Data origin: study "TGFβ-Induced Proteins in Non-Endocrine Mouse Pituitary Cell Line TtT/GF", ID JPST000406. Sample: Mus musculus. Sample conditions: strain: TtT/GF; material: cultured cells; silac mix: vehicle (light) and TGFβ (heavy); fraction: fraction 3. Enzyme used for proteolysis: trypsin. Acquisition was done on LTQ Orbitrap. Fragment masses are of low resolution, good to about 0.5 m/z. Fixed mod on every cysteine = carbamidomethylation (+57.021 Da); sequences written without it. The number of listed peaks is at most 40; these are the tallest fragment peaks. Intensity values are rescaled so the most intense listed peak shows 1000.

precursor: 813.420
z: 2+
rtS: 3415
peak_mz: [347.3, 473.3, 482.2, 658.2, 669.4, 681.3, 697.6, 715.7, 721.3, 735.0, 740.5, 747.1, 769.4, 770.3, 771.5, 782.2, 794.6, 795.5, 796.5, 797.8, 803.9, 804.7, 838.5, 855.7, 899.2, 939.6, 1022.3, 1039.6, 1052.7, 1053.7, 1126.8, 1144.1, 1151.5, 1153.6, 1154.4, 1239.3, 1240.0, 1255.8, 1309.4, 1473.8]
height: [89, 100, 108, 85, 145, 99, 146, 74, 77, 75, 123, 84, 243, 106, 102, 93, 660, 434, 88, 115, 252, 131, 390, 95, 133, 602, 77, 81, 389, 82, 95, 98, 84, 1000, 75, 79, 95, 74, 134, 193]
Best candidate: STQGVTLTDLQEAEK(+6) (confidence 0.99)
Formula: C61[13C]6H114N18O28 | Backbone bonds with an ion: 6 of 14 | Measured neutral mass: 1624.825 Da
Peak annotations: b5+ at 473.3; y4+ at 482.2; b7-H2O+ at 669.4; precursor-H2O++ at 804.7; y7+ at 838.5; y8+ at 939.6; y9+ at 1052.7; y9+ 13C at 1053.7; b11-H2O+ at 1126.8; y10+ at 1153.6; y10+ 13C at 1154.4; b12-H2O+ at 1255.8; b14+ at 1473.8